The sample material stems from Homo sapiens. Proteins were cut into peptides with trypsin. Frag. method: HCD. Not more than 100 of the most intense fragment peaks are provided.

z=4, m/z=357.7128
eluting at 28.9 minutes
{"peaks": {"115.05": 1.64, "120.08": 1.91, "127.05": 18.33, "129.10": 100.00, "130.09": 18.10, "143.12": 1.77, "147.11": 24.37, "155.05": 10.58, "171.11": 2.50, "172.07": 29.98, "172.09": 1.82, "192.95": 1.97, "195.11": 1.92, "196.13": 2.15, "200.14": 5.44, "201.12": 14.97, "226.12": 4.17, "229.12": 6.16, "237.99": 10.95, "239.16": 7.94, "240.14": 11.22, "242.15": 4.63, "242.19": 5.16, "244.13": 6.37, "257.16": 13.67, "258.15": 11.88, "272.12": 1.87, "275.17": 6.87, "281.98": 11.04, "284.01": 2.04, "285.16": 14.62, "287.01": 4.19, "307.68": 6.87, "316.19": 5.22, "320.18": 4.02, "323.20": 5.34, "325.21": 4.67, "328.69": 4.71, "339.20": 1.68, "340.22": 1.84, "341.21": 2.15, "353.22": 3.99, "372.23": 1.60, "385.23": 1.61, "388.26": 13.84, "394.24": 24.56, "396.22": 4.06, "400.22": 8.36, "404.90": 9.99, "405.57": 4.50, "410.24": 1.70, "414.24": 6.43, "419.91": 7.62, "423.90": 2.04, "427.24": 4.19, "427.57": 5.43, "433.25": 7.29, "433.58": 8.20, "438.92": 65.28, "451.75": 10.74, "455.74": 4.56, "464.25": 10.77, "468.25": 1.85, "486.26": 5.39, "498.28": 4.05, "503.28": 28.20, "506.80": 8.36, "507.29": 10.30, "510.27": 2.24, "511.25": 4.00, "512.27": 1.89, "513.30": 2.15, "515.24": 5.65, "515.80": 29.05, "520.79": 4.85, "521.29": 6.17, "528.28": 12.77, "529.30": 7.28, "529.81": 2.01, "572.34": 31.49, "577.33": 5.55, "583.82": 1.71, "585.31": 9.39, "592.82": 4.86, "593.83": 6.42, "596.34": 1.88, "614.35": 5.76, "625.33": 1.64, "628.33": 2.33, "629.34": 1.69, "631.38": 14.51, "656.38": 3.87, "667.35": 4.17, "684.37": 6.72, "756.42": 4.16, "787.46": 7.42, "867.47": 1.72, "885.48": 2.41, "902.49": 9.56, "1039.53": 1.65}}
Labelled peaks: 147.11 y1 +K, 275.17 y2 +Q, 388.26 y3 +I, 503.28 y4 +D, 631.38 y5 +K, 316.19 y5++, 787.46 y7 +GV, 394.24 y7++, 902.49 y8 +N(+0.98), 451.75 y8++, 515.80 y9++ +K, 572.34 y10++ +L, 419.91 y11+++ +N, 438.92 y12+++ +G, 171.11 b2 +LG, 285.16 b3 +N, 520.79 b10++, 577.33 b11++ +I, 385.23 b11+++, 129.10 y1-H2O, 130.09 y1-NH3, 258.15 y2-NH3, 486.26 y4-NH3, 614.35 y5-NH3, 307.68 y5-NH3++, 506.80 y9-H2O++, 507.29 y9-NH3++, 512.27 b10-NH3++, 143.12 a2, 257.16 a3, 172.07 int GN, 201.12 int DI-CO, 229.12 int DI, 242.15 int IQ, 242.19 int LK, 244.13 int KN(+0.98), 272.12 int N(+0.98)GV, 400.22 int KN(+0.98)GV, 414.24 int LKN(+0.98)G, 521.29 b10++ isotope
Putative peptide: LGNLKN(+0.98)GVKDIQK (99%)
Mods: deamidation on N6; Chemical formula: C62H110N18O20; Theoretical neutral mass: 1426.8144 Da; Matched intensity: 67%; Measured neutral mass: 1426.822 Da